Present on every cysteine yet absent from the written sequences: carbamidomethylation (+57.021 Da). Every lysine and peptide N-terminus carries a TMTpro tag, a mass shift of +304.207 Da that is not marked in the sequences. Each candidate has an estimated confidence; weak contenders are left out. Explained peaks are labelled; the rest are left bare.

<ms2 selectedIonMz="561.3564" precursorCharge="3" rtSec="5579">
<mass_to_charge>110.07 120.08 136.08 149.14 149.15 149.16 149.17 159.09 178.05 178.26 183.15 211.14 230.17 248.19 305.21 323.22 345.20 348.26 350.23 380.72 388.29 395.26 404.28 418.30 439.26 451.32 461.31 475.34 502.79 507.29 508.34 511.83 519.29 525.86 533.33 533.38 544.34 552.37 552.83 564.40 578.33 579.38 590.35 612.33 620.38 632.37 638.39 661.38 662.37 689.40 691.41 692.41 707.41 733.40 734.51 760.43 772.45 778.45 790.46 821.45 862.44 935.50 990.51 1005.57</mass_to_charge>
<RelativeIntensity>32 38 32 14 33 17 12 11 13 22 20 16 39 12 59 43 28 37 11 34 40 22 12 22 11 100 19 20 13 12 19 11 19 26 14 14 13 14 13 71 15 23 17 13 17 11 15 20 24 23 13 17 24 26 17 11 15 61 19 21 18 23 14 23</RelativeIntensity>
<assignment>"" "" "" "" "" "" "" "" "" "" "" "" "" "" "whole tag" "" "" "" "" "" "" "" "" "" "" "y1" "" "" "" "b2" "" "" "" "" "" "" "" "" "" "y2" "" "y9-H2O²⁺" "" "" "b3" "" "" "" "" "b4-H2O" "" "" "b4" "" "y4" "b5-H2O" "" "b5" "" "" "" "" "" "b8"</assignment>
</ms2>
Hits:
- MAISAVAGILK (99%)
Modifications: only the fixed ones | Chemical formula: C64[13C]14H138N14[15N]4O19S | Error: +1.0 ppm | Backbone bonds with an ion: 8 of 10 | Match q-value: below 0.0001 | Species: Mus musculus | Precursor neutral mass: 1681.047 Da

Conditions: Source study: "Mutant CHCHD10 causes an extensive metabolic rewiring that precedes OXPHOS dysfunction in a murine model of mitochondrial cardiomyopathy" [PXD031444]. The specimen is from Mus musculus. The sample: material: heart. Protein cleavage by trypsin. The instrument was Orbitrap Fusion Lumos, and the fragmentation method was HCD.